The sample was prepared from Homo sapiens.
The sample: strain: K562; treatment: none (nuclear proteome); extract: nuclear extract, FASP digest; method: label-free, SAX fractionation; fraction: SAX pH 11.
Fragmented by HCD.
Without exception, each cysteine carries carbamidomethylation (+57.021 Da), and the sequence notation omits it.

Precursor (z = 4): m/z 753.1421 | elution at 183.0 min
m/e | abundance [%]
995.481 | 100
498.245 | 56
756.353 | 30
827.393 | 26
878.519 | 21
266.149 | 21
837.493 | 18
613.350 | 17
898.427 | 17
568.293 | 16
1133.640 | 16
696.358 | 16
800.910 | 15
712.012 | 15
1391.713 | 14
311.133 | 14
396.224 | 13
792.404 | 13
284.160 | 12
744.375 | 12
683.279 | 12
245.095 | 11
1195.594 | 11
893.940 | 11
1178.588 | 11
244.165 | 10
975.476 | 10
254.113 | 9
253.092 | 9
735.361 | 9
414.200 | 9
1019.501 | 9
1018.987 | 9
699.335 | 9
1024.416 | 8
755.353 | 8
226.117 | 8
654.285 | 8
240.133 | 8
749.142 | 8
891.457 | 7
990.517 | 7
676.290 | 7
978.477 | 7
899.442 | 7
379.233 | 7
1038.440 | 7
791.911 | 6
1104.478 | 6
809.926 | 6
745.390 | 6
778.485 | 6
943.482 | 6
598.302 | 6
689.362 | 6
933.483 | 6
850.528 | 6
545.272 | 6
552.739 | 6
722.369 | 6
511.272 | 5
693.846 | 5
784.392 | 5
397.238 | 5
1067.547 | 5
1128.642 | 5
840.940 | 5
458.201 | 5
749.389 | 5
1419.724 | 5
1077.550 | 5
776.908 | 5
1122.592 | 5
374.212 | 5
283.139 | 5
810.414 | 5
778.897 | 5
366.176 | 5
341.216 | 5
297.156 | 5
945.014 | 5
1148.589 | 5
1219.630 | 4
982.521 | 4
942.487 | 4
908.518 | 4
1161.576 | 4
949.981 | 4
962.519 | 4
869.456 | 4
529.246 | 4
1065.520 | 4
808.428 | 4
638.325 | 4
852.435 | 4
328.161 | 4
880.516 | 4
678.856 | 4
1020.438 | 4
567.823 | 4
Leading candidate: QAAGIGNQATGIGHQTIPVSLPAAGMGHQAR [strong, 90%]
Chemical formula: C127H209N43O40S | Monoisotopic mass: 3008.5363 Da | Share of listed intensity explained: 46% | Cleavages seen: 11 of 30 | Protein's organism: Homo sapiens | Precursor neutral mass: 3008.539 Da
Ion assignments:
m/z 240.13: internal PAA
m/z 254.11: b3-NH3
m/z 266.15: internal PVS-H2O
m/z 284.16: internal PVS
m/z 297.16: internal PAAG
m/z 311.13: b4-NH3
m/z 328.16: b4
m/z 374.21: y3
m/z 414.20: y8^2
m/z 498.25: y10^2
m/z 511.27: y4
m/z 568.29: y5
m/z 598.30: y12^2
m/z 693.85: b15-H2O^2
m/z 696.36: y14^2
m/z 699.34: y6
m/z 744.38: b16-H2O^2
m/z 756.35: y7
m/z 800.91: b17-H2O^2
m/z 809.93: b17^2
m/z 827.39: y8
m/z 898.43: y9
m/z 942.49: b20-H2O^2
m/z 995.48: y10
m/z 1065.52: b12-NH3
m/z 1195.59: y12
m/z 1391.71: y14